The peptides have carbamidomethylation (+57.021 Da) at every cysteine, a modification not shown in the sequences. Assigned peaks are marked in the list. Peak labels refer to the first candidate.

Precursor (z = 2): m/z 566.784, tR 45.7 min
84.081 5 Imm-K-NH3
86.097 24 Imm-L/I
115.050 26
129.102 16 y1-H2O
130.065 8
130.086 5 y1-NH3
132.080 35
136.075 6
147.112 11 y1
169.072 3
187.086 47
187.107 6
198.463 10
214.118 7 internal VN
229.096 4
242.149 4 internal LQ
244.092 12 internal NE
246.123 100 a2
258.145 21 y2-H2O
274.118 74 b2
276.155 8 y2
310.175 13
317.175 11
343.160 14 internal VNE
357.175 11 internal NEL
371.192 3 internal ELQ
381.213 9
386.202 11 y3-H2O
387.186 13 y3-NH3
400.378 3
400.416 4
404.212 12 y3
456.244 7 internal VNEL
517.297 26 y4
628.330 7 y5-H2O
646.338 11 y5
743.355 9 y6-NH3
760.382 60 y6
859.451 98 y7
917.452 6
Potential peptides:
#1 SWVNELQEK 99%
Modifications: none
Formula: C50H77N13O17
Calculated mass: 1131.5560 Da
Bonds covered: 7 of 8
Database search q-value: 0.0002
Residues the ladder does not order: S1-W2

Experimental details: The sample was prepared from Schistosoma mansoni. Conditions of this sample: material: esophageal fragment of adult worm; time: adult, 45 days after mouse infection. Protease for the digest: trypsin. Run on Q Exactive HF.